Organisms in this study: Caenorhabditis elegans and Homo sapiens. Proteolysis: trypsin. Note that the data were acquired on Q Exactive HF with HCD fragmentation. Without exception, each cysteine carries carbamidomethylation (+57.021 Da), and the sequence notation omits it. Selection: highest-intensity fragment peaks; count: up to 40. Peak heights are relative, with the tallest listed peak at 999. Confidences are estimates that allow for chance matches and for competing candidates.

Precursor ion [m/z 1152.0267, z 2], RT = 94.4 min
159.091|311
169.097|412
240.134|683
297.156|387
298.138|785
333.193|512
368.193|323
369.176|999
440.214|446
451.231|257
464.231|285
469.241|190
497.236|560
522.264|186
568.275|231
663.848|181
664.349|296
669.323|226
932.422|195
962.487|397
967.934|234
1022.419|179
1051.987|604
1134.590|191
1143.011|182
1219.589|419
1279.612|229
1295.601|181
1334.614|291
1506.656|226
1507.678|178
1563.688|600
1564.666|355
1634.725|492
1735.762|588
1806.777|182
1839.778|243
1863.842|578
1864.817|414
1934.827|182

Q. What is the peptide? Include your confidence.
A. [Acetyl]-SAPAAGATAGGDDAADRNVEMWK
How sure: near certain, 99%

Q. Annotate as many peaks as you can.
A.
| m/z | ion |
|---|---|
| 369.176 | b4 |
| 298.138 | b3 |
| 240.134 | APA internal |
| 1051.987 | y21++ |
| 1563.688 | y14 |
| 1735.762 | y16 |
| 1863.842 | y18 |
| 497.236 | b6 |
| 333.193 | y2 |
| 1634.725 | y15 |
| 440.214 | b5 |
| 1219.589 | y10 |
| 169.097 | AP internal |
| 962.487 | y7 |
| 297.156 | PAAG internal |
| 368.193 | PAAGA internal |
| 159.091 | Imm-W |
| 1334.614 | y11 |
| 464.231 | y3 |
| 1839.778 | b20 |
| 967.934 | y19++ |
| 568.275 | b7 |
| 1506.656 | y13 |
| 669.323 | b8 |
| 932.422 | y18++ |
| 469.241 | a6 |
| 1806.777 | y17 |
| 1143.011 | prec-H2O++ |